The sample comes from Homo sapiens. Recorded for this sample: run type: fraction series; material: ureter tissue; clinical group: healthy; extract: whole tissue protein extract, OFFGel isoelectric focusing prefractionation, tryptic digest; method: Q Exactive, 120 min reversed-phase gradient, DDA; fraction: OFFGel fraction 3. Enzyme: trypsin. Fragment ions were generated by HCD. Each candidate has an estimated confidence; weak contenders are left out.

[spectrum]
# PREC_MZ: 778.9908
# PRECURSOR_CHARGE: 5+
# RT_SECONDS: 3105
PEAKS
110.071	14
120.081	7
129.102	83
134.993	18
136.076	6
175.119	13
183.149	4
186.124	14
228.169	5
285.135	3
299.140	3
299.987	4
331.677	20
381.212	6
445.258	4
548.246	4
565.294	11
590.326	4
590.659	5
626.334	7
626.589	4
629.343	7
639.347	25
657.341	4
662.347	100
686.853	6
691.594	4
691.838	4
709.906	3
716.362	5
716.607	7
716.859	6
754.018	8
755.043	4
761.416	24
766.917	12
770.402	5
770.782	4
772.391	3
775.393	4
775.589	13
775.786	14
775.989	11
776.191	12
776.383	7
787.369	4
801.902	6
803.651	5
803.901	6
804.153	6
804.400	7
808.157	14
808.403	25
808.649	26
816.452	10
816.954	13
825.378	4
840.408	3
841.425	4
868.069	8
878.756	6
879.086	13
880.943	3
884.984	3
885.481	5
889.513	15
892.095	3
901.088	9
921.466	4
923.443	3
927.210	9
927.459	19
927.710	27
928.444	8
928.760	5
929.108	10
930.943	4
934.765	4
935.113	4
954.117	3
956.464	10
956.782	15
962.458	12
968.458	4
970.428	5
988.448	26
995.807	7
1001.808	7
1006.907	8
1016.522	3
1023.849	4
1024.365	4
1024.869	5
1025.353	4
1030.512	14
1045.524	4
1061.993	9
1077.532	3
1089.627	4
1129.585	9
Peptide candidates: {"GKWERPFEVKDTEEEDFHVDQVTTVKVPMMKR": "99%"}
Modified residues: none
Precursor mass error: +1.2 ppm
Cleavages seen: 22 of 31
Source protein: Alpha-1-antitrypsin (SERPINA1, P01009)
Position in protein: 216-247
Protein's organism: Homo sapiens
Order taken from the database: G1-K2, W3-R5, P6-E8, T12-E13, M29-K31
What each peak is: [(175.12, "y1"), (565.29, "y4"), (662.35, "y5"), (331.68, "y5 2+"), (761.42, "y6"), (381.21, "y6 2+"), (889.51, "y7"), (445.26, "y7 2+"), (1089.63, "y9"), (766.92, "y13 2+"), (816.45, "y14 2+"), (884.98, "y15 2+"), (590.33, "y15 3+"), (639.35, "y16 3+"), (840.41, "y21 3+"), (878.76, "y22 3+"), (921.47, "y23 3+"), (186.12, "b2"), (657.34, "b5"), (1030.51, "b8"), (1129.59, "b9"), (629.34, "b10 2+"), (686.85, "b11 2+"), (801.90, "b13 2+"), (930.94, "b15 2+"), (988.45, "b16 2+"), (1061.99, "b17 2+"), (754.02, "b18 3+"), (825.38, "b20 3+"), (868.07, "b21 3+"), (901.09, "b22 3+"), (934.77, "b23 3+"), (968.46, "b24 3+"), (775.39, "p-H2O 5+"), (775.59, "p-NH3 5+"), (228.17, "int(VK)"), (285.14, "int(FH)"), (716.36, "int(PFEVKD)"), (110.07, "H immonium"), (120.08, "F immonium"), (590.66, "y15 3+ 13C"), (775.79, "p-NH3 5+ 13C"), (775.99, "p-NH3 5+ 13C2"), (776.19, "p-NH3 5+ 13C3"), (816.95, "y14 2+ 13C"), (879.09, "y22 3+ 13C"), (885.48, "y15 2+ 13C")]